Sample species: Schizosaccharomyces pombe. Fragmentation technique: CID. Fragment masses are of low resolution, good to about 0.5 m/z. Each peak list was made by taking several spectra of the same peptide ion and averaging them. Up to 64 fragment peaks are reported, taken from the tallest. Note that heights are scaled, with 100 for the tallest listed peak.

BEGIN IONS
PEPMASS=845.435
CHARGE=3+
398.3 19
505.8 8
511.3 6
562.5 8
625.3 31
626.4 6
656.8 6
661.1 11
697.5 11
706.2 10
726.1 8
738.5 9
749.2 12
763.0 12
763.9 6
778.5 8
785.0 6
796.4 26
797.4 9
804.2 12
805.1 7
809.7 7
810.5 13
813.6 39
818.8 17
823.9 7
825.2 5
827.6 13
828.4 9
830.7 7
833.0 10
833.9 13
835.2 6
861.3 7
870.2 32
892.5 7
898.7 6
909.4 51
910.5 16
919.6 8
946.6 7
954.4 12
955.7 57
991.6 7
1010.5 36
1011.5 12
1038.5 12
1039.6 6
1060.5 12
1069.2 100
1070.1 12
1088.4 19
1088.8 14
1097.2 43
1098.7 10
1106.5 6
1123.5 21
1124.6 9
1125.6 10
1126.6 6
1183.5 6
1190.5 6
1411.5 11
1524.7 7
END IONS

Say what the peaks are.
{"y3 +LEH": 398.3, "y4 +I": 511.3, "y5 +N": 625.3, "y6 +L": 738.5, "y8 +GN": 909.4, "y9 +T": 1010.5, "y9^2+": 505.8, "y10 +I": 1123.5, "y10^2+": 562.5, "y13^2+ +NC(+57.02)V": 749.2, "y15^2+ +LE": 870.2, "y16^2+ +V": 919.6, "y18^2+ +GS": 991.6, "y20^2+ +PN": 1097.2, "b8": 796.4, "b10 +LE": 1038.5, "b12^2+ +NC(+57.02)": 656.8, "b13^2+ +V": 706.2, "b14 +I": 1524.7, "b14^2+": 763.0, "b18^2+": 955.7, "b20^2+ +NI": 1069.2, "b21^2+ +L": 1125.6, "y10-17": 1106.5, "b8-18": 778.5, "b16-18^2+": 833.0, "b18-18^2+": 946.6, "b13-18^2+ or b7": 697.5, "y14^2+ or b15^2+": 813.6, "b20-18^2+ or b20-17^2+": 1060.5, "y5 isotope": 626.4, "b8 isotope": 797.4, "y8 isotope": 910.5, "y9 isotope": 1011.5, "y10 isotope": 1124.6}

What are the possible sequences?
IDIPNGSVLENC(+57.02)VITGNLNILEH
Match probability: 99%